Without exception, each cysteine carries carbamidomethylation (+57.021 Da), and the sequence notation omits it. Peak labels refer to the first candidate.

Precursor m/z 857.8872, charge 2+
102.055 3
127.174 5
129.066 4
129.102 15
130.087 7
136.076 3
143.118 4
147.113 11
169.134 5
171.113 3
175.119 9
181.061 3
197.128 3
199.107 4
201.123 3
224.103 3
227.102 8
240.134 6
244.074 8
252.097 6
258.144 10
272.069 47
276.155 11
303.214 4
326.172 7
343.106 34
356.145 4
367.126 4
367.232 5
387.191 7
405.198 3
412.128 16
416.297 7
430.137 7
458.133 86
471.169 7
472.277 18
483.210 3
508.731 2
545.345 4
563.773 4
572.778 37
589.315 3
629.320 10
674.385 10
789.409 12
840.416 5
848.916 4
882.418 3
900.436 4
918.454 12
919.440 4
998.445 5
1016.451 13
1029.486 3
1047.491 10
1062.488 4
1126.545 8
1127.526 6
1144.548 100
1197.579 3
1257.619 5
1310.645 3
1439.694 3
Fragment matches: {"y1 +K": 147.11, "y2 +R": 303.21, "y3 +L": 416.30, "y4 +E": 545.35, "y5 +E": 674.39, "y6 +D": 789.41, "y7 +E": 918.45, "y8 +E": 1047.49, "y9 +P": 1144.55, "y9^2": 572.78, "y10 +L": 1257.62, "y10^2": 629.32, "b2 +(pyro)-QC": 272.07, "b3 +A": 343.11, "b4 +D": 458.13, "y1-H2O": 129.10, "y1-NH3": 130.09, "y7-H2O": 900.44, "y8-H2O": 1029.49, "y9-H2O": 1126.55, "y9-NH3": 1127.53, "y9-H2O^2": 563.77, "a2": 244.07, "a4": 430.14, "int PE-CO": 199.11, "int PE": 227.10, "int DLP": 326.17, "int PEE": 356.15, "int PEED": 471.17, "immonium E": 102.06}
Best match: (pyro)-QCADLPEEDEELRK, 0.99
Modified residues: cyclisation to pyroglutamate on the N-terminus | Elemental formula: C70H111N19O29S | Theoretical neutral mass: 1713.7516 Da | Bonds covered: 12 of 13 | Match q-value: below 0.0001 | From protein: Vacuolar protein sorting-associated protein 18 homolog (VPS18, Q9P253) | Measured neutral mass: 1713.760 Da | Order not fixed by the main ion series: Q1-C2

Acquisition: The sample material stems from Homo sapiens. Sample conditions: strain: VCaP; material: prostate cancer cell line. Peptides were generated by digestion with trypsin. The instrument was Q Exactive Plus, and the fragmentation method was HCD.